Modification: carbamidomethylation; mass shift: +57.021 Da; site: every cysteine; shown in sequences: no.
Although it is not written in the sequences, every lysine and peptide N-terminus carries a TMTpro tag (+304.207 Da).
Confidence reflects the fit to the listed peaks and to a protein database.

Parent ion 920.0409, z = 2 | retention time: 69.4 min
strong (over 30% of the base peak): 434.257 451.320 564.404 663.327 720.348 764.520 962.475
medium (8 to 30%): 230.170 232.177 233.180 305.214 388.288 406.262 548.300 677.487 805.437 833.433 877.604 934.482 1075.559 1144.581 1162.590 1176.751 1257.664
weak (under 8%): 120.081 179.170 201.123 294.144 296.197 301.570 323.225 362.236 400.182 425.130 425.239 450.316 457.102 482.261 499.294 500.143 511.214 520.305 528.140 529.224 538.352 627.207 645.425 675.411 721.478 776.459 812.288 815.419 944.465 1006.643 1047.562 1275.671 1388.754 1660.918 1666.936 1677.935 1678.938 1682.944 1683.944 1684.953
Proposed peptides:
1) ENDGLEISLIK, very high, 99%
Formula: C69[13C]14H141N15[15N]4O26
Calculated monoisotopic mass: 1838.0646 Da
Precursor mass error: +1.4 ppm
Matched intensity: 77%
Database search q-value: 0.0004
Protein match: NudC domain-containing protein 1 (Nudcd1, A0A9K3Y8F7)
Location: 337-347
Protein's organism: Rattus norvegicus
Measured neutral mass: 1838.067 Da
Residues the ladder does not order: none
Fragment assignments: 201.12 -> int(IS); 305.21 -> tag ion; 400.18 -> int(NDGL); 406.26 -> a1; 434.26 -> b1; 451.32 -> y1; 520.31 -> a2; 548.30 -> b2; 564.40 -> y2; 663.33 -> b3; 677.49 -> y3; 720.35 -> b4; 764.52 -> y4; 805.44 -> a5; 815.42 -> b5-18; 833.43 -> b5; 877.60 -> y5; 934.48 -> a6; 944.47 -> b6-18; 962.48 -> b6; 1006.64 -> y6; 1047.56 -> a7; 1075.56 -> b7; 1144.58 -> b8-18; 1162.59 -> b8; 1176.75 -> y8; 1257.66 -> b9-18; 1275.67 -> b9; 1388.75 -> b10

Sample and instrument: This sample is of Rattus norvegicus origin. Brain proteomes of two parental rat strains and 29 HXB/BXH recombinant inbred strains were profiled by TMT-based proteomics to map genetic regulation of protein expression. Runs are fractions of pooled TMT-labelled samples, so individual strains are mixed within each run. Experimental condition: material: whole brain. Digestion enzyme: trypsin. Spectra were acquired by HCD fragmentation; the instrument was Orbitrap Fusion.